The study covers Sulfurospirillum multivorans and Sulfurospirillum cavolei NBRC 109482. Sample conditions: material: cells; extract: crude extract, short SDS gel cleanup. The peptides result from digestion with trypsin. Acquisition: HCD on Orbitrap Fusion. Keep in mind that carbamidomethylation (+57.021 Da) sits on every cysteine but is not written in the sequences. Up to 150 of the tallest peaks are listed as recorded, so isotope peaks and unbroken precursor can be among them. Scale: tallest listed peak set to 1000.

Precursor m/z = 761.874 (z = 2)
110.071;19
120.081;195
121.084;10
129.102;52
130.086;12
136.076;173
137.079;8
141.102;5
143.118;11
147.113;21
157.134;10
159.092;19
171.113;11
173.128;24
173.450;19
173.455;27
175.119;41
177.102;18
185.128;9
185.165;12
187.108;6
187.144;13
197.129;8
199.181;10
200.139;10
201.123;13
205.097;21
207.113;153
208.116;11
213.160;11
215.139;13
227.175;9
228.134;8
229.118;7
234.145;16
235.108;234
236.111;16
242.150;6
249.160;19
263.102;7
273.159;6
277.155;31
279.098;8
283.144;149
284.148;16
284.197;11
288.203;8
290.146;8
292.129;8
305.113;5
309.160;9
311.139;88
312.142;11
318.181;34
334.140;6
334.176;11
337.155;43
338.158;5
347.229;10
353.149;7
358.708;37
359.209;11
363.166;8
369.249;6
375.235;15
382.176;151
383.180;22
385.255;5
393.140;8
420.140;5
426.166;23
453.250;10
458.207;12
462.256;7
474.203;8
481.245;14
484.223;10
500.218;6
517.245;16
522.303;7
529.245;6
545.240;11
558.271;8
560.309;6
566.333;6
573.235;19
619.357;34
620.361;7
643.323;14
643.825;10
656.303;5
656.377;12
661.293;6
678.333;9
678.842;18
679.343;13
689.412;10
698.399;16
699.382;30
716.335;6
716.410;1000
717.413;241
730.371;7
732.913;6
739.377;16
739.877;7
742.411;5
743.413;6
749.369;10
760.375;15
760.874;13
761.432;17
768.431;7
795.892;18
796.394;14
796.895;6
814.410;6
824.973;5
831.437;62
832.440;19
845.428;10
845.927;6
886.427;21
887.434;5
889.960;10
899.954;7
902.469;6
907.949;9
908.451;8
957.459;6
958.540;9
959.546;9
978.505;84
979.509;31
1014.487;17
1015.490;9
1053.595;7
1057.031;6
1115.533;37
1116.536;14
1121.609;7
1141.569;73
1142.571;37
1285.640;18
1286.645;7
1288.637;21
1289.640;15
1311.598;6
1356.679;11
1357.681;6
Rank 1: AYFYFDPPFSIR
Probability: 0.99
Chemical formula: C77H99N15O18
Share of listed intensity explained: 73%
Protein: rRNA methyltransferase (SMUL_1385, A0AA86AL66)
Organism: Sulfurospirillum multivorans
Observed mass: 1521.733 Da
Labelled peaks: y1 +R at 175.119; y2 +I at 288.203; y3 +S at 375.235; y4 +F at 522.303; y5 +P at 619.357; y6 +P at 716.410; y6(2+) at 358.708; y7 +D at 831.437; y8 +F at 978.505; y9 +Y at 1141.569; y10 +F at 1288.637; b2 +AY at 235.108; b3 +F at 382.176; b4 +Y at 545.240; y6-18 at 698.399; y6-17 at 699.382; y7-17 at 814.410; y8-17(2+) at 481.245; a2 at 207.113; a4 at 517.245; int SI-28 at 173.128; int SI at 201.123; int FD at 263.102; int YF-28 at 283.144; int YF at 311.139; int YFD at 426.166; int FYF at 458.207; int YFY at 474.203; int FYFD at 573.235; immonium F at 120.081; immonium Y at 136.076; immonium F 13C at 121.084; immonium Y 13C at 137.079; a2 13C at 208.116; b2 13C at 236.111; int YF-28 13C at 284.148; int YF 13C at 312.142; y6(2+) 13C at 359.209; b3 13C at 383.180; y5 13C at 620.361; y6 13C at 717.413; y7 13C at 832.440; y8 13C at 979.509; y9 13C at 1142.571; y10 13C at 1289.640